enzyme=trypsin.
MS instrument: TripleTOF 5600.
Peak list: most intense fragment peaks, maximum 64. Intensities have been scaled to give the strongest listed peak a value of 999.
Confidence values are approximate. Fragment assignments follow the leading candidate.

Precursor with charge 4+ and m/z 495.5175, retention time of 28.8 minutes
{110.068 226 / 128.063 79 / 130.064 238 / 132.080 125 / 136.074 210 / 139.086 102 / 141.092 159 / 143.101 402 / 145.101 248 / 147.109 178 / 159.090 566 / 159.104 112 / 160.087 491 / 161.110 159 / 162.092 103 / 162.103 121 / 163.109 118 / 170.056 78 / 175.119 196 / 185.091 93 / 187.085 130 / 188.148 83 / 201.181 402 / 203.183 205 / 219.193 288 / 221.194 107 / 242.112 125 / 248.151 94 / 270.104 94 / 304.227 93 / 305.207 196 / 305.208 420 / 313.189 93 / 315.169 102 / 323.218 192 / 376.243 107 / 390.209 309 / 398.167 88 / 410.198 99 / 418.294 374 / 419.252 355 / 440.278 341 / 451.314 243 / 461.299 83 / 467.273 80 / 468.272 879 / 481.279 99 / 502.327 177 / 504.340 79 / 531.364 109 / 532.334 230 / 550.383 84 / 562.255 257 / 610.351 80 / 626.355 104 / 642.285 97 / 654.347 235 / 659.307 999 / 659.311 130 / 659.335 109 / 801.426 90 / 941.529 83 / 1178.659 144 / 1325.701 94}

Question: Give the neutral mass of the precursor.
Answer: 1978.041 Da; that is (m/z − 1.00728) times 4.

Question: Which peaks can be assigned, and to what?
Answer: 175.119 is y1 +R; 390.209 is y3 +QS; 562.255 is y5 +GD; 659.311 is y6 +P; 1178.659 is y8 +SK(+304.21); 1325.701 is y9 +F; 468.272 is b1 +(+304.21)-Y; 654.347 is b2 +W; 801.426 is b3 +F; 642.285 is y6-NH3; 440.278 is a1; 626.355 is a2; 398.167 is PGDQ internal; 136.074 is immonium Y; 159.090 is immonium W

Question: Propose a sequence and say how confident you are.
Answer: (+304.21)-YWFSK(+304.21)PGDQSR (99%)

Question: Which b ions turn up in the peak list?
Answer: b1, b2 and b3.

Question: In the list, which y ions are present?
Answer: y1, y3, y5, y6, y8 and y9.

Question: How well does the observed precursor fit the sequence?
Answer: Theoretical m/z = 495.5203, thus error = -5.7 ppm.

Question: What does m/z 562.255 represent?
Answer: Ion y5 is the peak at m/z 562.255: the last 5 residues (GDQSR), charge 1+.